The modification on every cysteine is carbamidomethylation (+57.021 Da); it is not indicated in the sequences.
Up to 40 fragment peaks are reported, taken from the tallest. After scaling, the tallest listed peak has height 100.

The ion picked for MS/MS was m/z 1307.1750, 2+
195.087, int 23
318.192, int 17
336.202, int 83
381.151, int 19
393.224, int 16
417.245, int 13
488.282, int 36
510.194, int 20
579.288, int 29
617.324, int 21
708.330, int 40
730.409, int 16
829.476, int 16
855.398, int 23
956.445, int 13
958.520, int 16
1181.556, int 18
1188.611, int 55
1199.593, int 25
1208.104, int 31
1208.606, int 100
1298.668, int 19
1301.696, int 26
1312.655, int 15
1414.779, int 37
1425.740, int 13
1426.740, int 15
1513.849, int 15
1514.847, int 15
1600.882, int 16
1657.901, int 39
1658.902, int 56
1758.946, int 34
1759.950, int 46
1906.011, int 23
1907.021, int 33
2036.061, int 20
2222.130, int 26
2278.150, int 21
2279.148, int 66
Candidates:
1) VVHGGEEFTGSVLITEEVIEALER: 99%
PTMs: none; Formula: C115H185N29O40; Precursor error: +0.8 ppm; Explained intensity: 78%; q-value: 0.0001; From protein: Acetate kinase (ackA, B5Y7W0); Measured neutral mass: 2612.335 Da
Ions assigned:
417.245 → y3
488.282 → y4
617.324 → y5
730.409 → y6
829.476 → y7
958.520 → y8
1188.611 → y10
1301.696 → y11
1414.779 → y12
1513.849 → y13
1600.882 → y14
1657.901 → y15
1758.946 → y16
1906.011 → y17
2278.150 → y21
1208.104 → y22++
336.202 → b3
393.224 → b4
579.288 → b6
708.330 → b7
855.398 → b8
956.445 → b9
1312.655 → b13
1425.740 → b14
318.192 → b3-H2O
1181.556 → b12-H2O
1298.668 → p-NH3++
195.087 → int HG
381.151 → int HGGE
1426.740 → b14 isotope
1514.847 → y13 isotope
1658.902 → y15 isotope
1759.950 → y16 isotope
1907.021 → y17 isotope

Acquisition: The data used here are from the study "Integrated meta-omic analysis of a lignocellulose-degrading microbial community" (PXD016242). The sample: organism: SEM1b microbial consortium (Ruminiclostridium thermocellum, Coprothermobacter proteolyticus, Methanothermobacter thermautotrophicus and others); material: cells from culture; medium: spruce cellulose medium; time: 13 h. Proteolysis: trypsin. Spectra from Q Exactive, fragmentation method HCD.